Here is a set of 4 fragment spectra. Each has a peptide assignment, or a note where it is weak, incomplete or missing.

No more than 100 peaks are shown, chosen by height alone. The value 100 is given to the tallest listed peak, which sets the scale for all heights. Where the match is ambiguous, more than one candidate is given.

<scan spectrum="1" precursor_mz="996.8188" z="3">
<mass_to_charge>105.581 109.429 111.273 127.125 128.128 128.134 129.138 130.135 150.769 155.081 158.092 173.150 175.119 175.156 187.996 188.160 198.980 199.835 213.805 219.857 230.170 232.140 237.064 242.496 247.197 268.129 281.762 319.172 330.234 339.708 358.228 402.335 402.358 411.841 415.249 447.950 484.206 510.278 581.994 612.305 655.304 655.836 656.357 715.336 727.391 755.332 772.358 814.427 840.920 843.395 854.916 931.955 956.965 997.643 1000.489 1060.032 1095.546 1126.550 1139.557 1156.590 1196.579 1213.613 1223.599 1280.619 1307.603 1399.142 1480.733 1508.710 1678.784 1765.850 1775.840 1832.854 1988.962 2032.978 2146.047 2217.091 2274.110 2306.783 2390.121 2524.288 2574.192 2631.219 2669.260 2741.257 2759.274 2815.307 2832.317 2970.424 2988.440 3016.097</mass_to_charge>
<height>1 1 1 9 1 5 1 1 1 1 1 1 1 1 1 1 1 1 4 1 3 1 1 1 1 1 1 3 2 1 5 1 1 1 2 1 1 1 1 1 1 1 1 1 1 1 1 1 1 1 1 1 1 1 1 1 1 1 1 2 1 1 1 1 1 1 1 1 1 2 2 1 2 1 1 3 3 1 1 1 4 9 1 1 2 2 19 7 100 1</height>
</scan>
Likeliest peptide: (tmt)-QGPSGASGERGPP(ox)GPMGPP(ox)GLAGPP(ox)GESGR (30%); none of these (70%)
Peak assignments: 127.13 reporter ion | 128.13 reporter ion | 128.13 reporter ion | 129.14 reporter ion | 130.14 reporter ion | 158.09 y1-NH3 | 175.12 y1 | 230.17 cleaved tag | 232.14 y2 | 268.13 internal-GPP(ox) | 319.17 y3 | 330.23 a1 | 358.23 b1 | 415.25 b2 | 484.21 internal-PP(ox)GES | 612.31 y13++ | 655.84 b12++ | 656.36 b5 | 715.34 y7 | 727.39 b6 | 755.33 y8-NH3 | 772.36 y8 | 814.43 b7 | 843.40 y9 | 854.92 b16++ | 931.96 b18++ | 1000.49 b9 | 1126.55 y12 | 1139.56 b10-NH3 | 1156.59 b10 | 1196.58 b11-NH3 | 1213.61 b11 | 1223.60 y13 | 1280.62 y14 | 1307.60 y29-NH3++ | 1399.14 b29-NH3++ | 1480.73 b14 | 1508.71 y16 | 1678.78 y18 | 1765.85 b17 | 1775.84 y19 | 1832.85 y20 | 1988.96 y21 | 2032.98 b20 | 2146.05 b21 | 2217.09 b22 | 2274.11 b23 | 2390.12 y26 | 2574.19 y28 | 2631.22 y29 | 2988.44 parent

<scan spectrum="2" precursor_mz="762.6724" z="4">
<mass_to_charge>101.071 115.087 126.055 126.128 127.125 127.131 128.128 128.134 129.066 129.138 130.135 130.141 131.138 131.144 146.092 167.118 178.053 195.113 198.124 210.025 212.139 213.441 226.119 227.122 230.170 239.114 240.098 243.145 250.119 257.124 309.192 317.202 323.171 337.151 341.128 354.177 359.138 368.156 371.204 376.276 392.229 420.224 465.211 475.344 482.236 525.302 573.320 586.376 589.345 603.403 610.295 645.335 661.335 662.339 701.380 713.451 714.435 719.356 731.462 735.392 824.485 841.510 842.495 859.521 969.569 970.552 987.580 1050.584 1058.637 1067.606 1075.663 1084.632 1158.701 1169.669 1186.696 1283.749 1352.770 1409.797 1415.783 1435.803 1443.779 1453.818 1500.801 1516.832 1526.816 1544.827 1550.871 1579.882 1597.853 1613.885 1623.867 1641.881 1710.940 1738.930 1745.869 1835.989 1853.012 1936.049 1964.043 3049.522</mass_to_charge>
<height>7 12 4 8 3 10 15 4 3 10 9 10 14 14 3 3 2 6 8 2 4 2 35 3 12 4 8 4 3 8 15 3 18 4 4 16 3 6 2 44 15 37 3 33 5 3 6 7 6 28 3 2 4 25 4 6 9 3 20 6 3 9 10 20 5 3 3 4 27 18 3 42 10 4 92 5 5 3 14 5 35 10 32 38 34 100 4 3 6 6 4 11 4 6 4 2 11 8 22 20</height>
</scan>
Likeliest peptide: (tmt)-SQQQK(tmt)QPC(cam)TPPPQPQQQQVK(tmt) (99%)
Source protein: Cornifin-A (SPRR1A, P35321); Residues: 3-22; Organism: Homo sapiens
Peak assignments: 101.07 imm(Q) | 126.13 reporter ion | 127.13 reporter ion | 127.13 reporter ion | 128.13 reporter ion | 128.13 reporter ion | 129.14 reporter ion | 130.14 reporter ion | 130.14 reporter ion | 131.14 reporter ion | 131.14 reporter ion | 167.12 internal-PP-CO | 195.11 internal-PP | 198.12 internal-QP-CO | 226.12 internal-QP | 227.12 internal-QP iso1 | 230.17 cleaved tag | 257.12 internal-QQ | 317.20 b1 | 323.17 internal-PPQ | 341.13 internal-PC(cam)T-H2O | 354.18 internal-QPQ | 359.14 internal-PC(cam)T | 376.28 y1 | 420.22 internal-PPPQ | 475.34 y2 | 482.24 internal-QPQQ | 573.32 b3 | 586.38 y3-NH3 | 603.40 y3 | 610.30 internal-PQQQQ | 645.34 internal-PPPQPQ | 701.38 b4 | 713.45 y4-H2O | 714.44 y4-NH3 | 731.46 y4 | 842.50 y5-NH3 | 859.52 y5 | 970.55 y6-NH3 | 987.58 y6 | 1058.64 b5 | 1067.61 y7-NH3 | 1084.63 y7 | 1158.70 a6 | 1169.67 b6-NH3 | 1186.70 b6 | 1283.75 b7 | 1415.78 a8 | 1443.78 b8 | 1516.83 a9 | 1526.82 b9-H2O | 1544.83 b9 | 1613.89 a10 | 1623.87 b10-H2O | 1641.88 b10 | 1710.94 a11 | 1738.93 b11 | 1835.99 b12 | 1936.05 a13 | 1964.04 b13

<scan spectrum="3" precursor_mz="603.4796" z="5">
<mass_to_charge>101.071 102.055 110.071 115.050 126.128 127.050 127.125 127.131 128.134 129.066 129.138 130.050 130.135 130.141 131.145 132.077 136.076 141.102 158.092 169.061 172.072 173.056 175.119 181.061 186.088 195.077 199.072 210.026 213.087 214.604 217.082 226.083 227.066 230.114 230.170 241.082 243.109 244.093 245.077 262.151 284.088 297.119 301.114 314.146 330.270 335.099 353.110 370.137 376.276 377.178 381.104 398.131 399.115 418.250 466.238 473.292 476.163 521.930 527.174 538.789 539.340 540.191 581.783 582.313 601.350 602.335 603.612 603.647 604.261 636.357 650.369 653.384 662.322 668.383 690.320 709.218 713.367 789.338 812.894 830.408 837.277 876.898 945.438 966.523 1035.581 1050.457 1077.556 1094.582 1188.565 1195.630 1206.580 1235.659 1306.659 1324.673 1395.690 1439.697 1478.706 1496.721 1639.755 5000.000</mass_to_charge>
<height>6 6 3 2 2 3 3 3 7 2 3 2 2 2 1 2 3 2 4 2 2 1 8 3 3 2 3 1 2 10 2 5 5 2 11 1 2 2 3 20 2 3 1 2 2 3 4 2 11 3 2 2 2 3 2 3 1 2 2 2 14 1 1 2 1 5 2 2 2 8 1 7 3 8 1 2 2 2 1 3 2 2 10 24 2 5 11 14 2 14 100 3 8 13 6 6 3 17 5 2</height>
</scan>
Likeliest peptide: EDGNEEDK(tmt)ENQGDETQGQQPPQRR (90%)
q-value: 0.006; Source protein: Y-box-binding protein 1 (YBX1, P67809); Residues: 257-280; Organism: Homo sapiens
Peak assignments: 101.07 imm(Q) | 102.06 a1 | 126.13 reporter ion | 127.13 reporter ion | 127.13 reporter ion | 128.13 reporter ion | 129.14 reporter ion | 130.14 reporter ion | 130.14 reporter ion | 131.15 reporter ion | 158.09 y1-NH3 | 175.12 y1 | 217.08 a2 | 227.07 b2-H2O | 230.17 cleaved tag | 245.08 b2 | 284.09 b3-H2O | 301.11 internal-GNE | 314.15 internal-QGQ | 398.13 b4-H2O | 399.12 b4-NH3 | 527.17 b5-H2O | 601.35 internal-K(tmt)EN | 602.34 internal-EDK(tmt) | 636.36 y5-NH3 | 653.38 y5 | 812.89 y14++ | 966.52 y8 | 1077.56 y9-NH3 | 1094.58 y9 | 1195.63 y10 | 1306.66 y11-H2O | 1324.67 y11 | 1439.70 y12 | 1478.71 y13-H2O | 1496.72 y13

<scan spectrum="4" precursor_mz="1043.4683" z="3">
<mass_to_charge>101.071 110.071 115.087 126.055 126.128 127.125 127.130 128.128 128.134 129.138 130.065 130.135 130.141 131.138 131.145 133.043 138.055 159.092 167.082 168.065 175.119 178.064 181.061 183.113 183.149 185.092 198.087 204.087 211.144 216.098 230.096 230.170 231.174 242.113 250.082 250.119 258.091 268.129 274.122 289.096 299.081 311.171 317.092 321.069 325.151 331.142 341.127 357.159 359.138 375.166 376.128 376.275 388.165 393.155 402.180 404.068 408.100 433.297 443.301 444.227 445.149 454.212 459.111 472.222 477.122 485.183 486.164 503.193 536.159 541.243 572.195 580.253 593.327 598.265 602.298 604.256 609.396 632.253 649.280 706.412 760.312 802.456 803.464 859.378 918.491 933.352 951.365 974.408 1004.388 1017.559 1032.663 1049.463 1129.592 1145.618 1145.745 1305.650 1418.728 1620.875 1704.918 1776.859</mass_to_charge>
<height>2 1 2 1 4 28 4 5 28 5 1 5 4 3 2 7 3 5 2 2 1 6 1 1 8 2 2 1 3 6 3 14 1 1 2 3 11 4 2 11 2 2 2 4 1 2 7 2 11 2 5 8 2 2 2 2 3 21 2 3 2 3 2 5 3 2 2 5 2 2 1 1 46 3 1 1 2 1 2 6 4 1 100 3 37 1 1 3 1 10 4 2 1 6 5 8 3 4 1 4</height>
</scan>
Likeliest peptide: SQC(cam)C(cam)SSLGAAWGSPC(cam)TLC(cam)QVDPIC(cam)GK(tmt) (99%)
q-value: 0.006; Source protein: Fibrillin-1 (FBN1, P35555); Residues: 873-898; Organism: Homo sapiens
Peak assignments: 101.07 imm(Q) | 126.13 reporter ion | 127.13 reporter ion | 127.13 reporter ion | 128.13 reporter ion | 128.13 reporter ion | 129.14 reporter ion | 130.14 reporter ion | 130.14 reporter ion | 131.14 reporter ion | 131.15 reporter ion | 133.04 imm(C(cam)) | 159.09 imm(W) | 167.08 internal-SP-H2O | 183.15 internal-PI-CO | 185.09 internal-SP | 198.09 b2-H2O | 211.14 internal-PI | 216.10 b2 | 230.10 internal-PC(cam)-CO | 230.17 cleaved tag | 231.17 cleaved tag iso1 | 242.11 internal-GSP | 258.09 internal-PC(cam) | 274.12 internal-LC(cam) | 289.10 internal-QC(cam) | 321.07 internal-C(cam)C(cam) | 331.14 internal-WGS | 341.13 internal-PC(cam)T-H2O | 359.14 internal-PC(cam)T | 376.13 b3 | 376.28 y1 | 388.17 internal-C(cam)QV | 402.18 internal-LC(cam)Q | 408.10 internal-C(cam)C(cam)S | 433.30 y2 | 472.22 internal-PC(cam)TL | 503.19 internal-C(cam)QVD | 536.16 b4 | 593.33 y3 | 632.25 internal-PC(cam)TLC(cam) | 706.41 y4 | 760.31 internal-PC(cam)TLC(cam)Q | 803.46 y5 | 918.49 y6 | 933.35 b9-H2O | 951.37 b9 | 1004.39 b10-H2O | 1017.56 y7 | 1145.62 y8 | 1305.65 y9 | 1418.73 y10 | 1776.86 y13

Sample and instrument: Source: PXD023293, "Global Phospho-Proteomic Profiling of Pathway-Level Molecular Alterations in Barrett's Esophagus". The sample under study is from Homo sapiens. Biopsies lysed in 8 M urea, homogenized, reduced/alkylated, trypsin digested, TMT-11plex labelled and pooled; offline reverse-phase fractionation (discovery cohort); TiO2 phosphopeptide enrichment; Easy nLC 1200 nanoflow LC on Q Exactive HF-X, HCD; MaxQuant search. Peptides were produced with trypsin as the protease. Acquisition was done on Q Exactive HF-X. Processing: isotope clusters collapsed and converted to charge 1; other peaks left as measured.